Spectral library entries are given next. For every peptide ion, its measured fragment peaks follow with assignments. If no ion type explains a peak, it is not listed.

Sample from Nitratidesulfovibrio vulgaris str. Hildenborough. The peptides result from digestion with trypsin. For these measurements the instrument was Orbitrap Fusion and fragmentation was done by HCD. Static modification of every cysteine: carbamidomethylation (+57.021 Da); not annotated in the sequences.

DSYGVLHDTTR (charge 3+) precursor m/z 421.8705
110.072 42 imm H
136.076 100 imm Y
175.072 47 a2
175.119 20 y1
315.155 65 y5 2+
371.698 15 y6 2+
377.215 42 y3
492.243 63 y4
629.305 93 y5
742.389 25 y6
898.471 12 y8
Confidence in the match: confident, 99%

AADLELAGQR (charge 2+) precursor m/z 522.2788
115.087 21 a2
143.082 21 b2
258.110 69 b3
360.200 17 y3
431.238 56 y4
544.323 81 y5
673.365 100 y6
786.451 43 y7
901.479 69 y8
Confidence in the match: confident, 99%

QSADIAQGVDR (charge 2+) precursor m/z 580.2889
101.072 6 a1
175.120 20 y1
187.072 1 int. AD
188.104 8 a2
198.088 13 b2-H2O
199.072 4 b2-NH3
200.104 1 int. AQ
201.124 5 int. DI-CO
216.099 11 b2
229.119 1 int. DI
269.125 6 b3-H2O
270.109 6 b3-NH3
272.125 5 int. GVD
274.104 2 int. SAD
287.137 3 b3
290.147 6 y2
300.157 2 int. ADI
384.153 20 b4-H2O
385.136 39 b4-NH3
389.217 2 y3
400.185 1 int. QGVD
402.165 6 b4
429.211 1 y4-NH3
446.236 30 y4
497.238 6 b5-H2O
498.220 9 b5-NH3
556.283 4 y5-H2O
557.268 8 y5-NH3
568.277 2 b6-H2O
569.260 3 b6-NH3
571.286 96 prec-H2O 2+
574.297 29 y5
628.311 2 y6-NH3
645.334 100 y6
696.333 1 b7-H2O
758.418 38 y7
873.447 27 y8
944.483 41 y9
967.450 4 b10-H2O
1031.515 16 y10
Confidence in the match: confident, 99%

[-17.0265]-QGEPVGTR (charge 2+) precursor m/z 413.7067
102.055 17 imm E
141.066 2 a2
158.093 7 y1-NH3
159.077 3 int. GT
169.061 10 b2
169.134 46 int. PV-CO
175.120 23 y1
187.072 1 int. GE
197.129 5 int. PV
209.093 2 int. EP-H2O
227.103 10 int. EP
256.153 2 y5-H2O 2+
258.144 1 int. VGT
259.141 2 y2-NH3
265.159 31 y5 2+
270.109 2 a3
276.168 6 y2
280.094 1 b3-H2O
298.105 2 b3
315.178 5 y3-H2O
316.163 5 y3-NH3
333.189 100 y3
395.158 8 b4
432.258 42 y4
511.302 2 y5-H2O
512.283 1 y5-NH3
529.311 42 y5
Confidence in the match: confident, 99%

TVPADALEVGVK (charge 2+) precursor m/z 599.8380
129.103 3 y1-H2O
130.087 2 y1-NH3
141.103 26 int. PA-CO
147.113 3 y1
169.098 20 int. PA
173.129 67 a2
197.129 3 int. VP
201.124 12 b2
284.126 12 int. PAD
303.204 8 y3
355.163 9 int. PADA
402.273 15 y4
468.247 3 int. PADAL
490.777 3 y10-H2O 2+
499.782 100 y10 2+
531.317 11 y5
597.290 10 int. PADALE
644.401 14 y6
715.440 14 y7
830.466 54 y8
901.504 51 y9
998.556 63 y10
Confidence in the match: confident, 99%